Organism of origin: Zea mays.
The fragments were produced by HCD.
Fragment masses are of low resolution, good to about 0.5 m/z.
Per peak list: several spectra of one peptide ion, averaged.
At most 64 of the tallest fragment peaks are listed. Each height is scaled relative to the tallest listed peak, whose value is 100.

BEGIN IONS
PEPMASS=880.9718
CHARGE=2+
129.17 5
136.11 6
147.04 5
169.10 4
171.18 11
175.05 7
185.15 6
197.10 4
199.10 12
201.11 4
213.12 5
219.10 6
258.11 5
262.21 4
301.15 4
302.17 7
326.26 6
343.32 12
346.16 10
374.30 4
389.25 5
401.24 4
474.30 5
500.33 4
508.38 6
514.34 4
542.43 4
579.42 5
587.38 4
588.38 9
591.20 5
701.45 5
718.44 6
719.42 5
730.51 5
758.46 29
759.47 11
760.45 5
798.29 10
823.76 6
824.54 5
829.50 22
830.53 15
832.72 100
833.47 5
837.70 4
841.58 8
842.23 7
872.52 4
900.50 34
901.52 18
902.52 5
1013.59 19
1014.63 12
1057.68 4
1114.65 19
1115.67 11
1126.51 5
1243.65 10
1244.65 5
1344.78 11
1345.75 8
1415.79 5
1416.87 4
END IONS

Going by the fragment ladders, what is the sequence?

The 2+ precursor ion, m/z 880.9718, has neutral mass 1759.929 Da.

y series, C-terminal residue first, counted from water plus a proton (19.018):
y1 175.05: +156.03 = R
y3 343.32: +168.27 = a gap, perhaps A + P
y4 474.30: +130.98 = M
y5 588.38: +114.08 = N
y6 701.45: +113.07 = L/I
y7 758.46: +57.01 = G
y8 829.50: +71.04 = A
y9 900.50: +71.00 = A
y10 1013.59: +113.09 = L/I
y11 1114.65: +101.06 = T
y12 1243.65: +129.00 = E
y13 1344.78: +101.13 = T
y14 1415.79: +71.01 = A
Beyond the last y ion, up to the whole peptide (MH+): 345.15 = a gap, left open

Reading the b ions from the N-terminus, with a proton (1.007) as the start:
b2 199.10: +198.09 = a gap, perhaps P + T, or V + V
b3 346.16: +147.06 = F

Partial sequence: [198.09]FATETLAAGLNM[168.27]R. Leu and Ile weigh the same, so both are written L.

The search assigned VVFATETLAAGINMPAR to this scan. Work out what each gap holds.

198.09: VV, 198.137 by calculation
168.27: PA, 168.090 by calculation
Calculated mass 1759.929 Da; observed 1759.929 Da.

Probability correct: 0.99
Interpreted peaks:
171.18 a2
175.05 y1
199.10 b2
326.26 y3-NH3
343.32 y3
346.16 b3
389.25 a4
474.30 y4
500.33 b5-H2O
588.38 y5
701.45 y6
730.51 b7-H2O
758.46 y7
759.47 y7 M+1
829.50 y8
900.50 y9
901.52 y9 M+1
1013.59 y10
1014.63 y10 M+1
1114.65 y11
1115.67 y11 M+1
1243.65 y12
1244.65 y12 M+1
1344.78 y13
1345.75 y13 M+1
1415.79 y14
1416.87 y14 M+1